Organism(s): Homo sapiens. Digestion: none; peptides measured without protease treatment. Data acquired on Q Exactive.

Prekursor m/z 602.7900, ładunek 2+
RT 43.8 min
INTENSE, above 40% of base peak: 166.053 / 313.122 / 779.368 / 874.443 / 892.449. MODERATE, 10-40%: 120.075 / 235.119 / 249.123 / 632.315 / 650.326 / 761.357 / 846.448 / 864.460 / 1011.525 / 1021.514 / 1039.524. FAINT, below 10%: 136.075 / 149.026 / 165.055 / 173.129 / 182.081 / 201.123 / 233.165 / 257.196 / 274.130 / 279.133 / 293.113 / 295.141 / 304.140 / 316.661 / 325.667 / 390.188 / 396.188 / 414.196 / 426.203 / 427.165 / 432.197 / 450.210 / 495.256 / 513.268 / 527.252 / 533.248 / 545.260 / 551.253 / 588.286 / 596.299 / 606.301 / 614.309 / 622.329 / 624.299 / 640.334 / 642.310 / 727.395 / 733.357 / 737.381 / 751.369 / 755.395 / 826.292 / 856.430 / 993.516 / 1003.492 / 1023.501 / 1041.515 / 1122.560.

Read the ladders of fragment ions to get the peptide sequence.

The precursor has m/z 602.7900 and charge 2+, which gives a neutral mass of 1203.565 Da.

y ladder from the C-terminus, baseline water + proton = 19.018:
y1 166.053: +147.035 = M(+15.99)
y2 313.122: +147.069 = F
y3 426.203: +113.081 = L/I
Difference between MH+ and the last y ion: 778.37 = unidentified residues

Start at 1.007 (a proton) and follow the b series from the N-terminus:
b2 235.119: +234.112 = maybe A + Y, or F + S, or H + P; order not shown
b4 450.210: +215.091 = maybe N + T, or Q + S; order not shown
b5 551.253: +101.043 = T
b6 650.326: +99.073 = V
b7 779.368: +129.042 = E
b8 892.449: +113.081 = L/I
b9 1039.524: +147.075 = F
Going from the last b ion to the whole peptide (MH+ minus water): 147.04 = M(+15.99)

Combined: {234.112}{215.091}TVELFM(ox). These steps give only the mass of each gap. Each L may be isoleucine.

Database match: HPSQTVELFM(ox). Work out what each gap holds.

Gap 234.112 -> HP (234.112)
Gap 215.091 -> SQ (215.091)
Its calculated mass is 1203.559 Da, and the precursor gives 1203.565.

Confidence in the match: 0.99
Identified fragments: 166.053 (y1) | 173.129 (internal TV-CO) | 201.123 (internal TV) | 235.119 (b2) | 249.123 (y2-CH4SO) | 304.140 (b3-H2O) | 313.122 (y2) | 316.661 (b6-H2O++) | 325.667 (b6++) | 390.188 (b7++) | 414.196 (internal PSQT) | 426.203 (y3) | 432.197 (b4-H2O) | 450.210 (b4) | 513.268 (internal PSQTV) | 533.248 (b5-H2O) | 551.253 (b5) | 622.329 (a6) | 632.315 (b6-H2O) | 642.310 (internal PSQTVE) | 650.326 (b6) | 751.369 (a7) | 761.357 (b7-H2O) | 779.368 (b7) | 864.460 (a8) | 874.443 (b8-H2O) | 892.449 (b8) | 1011.525 (a9) | 1021.514 (b9-H2O) | 1039.524 (b9)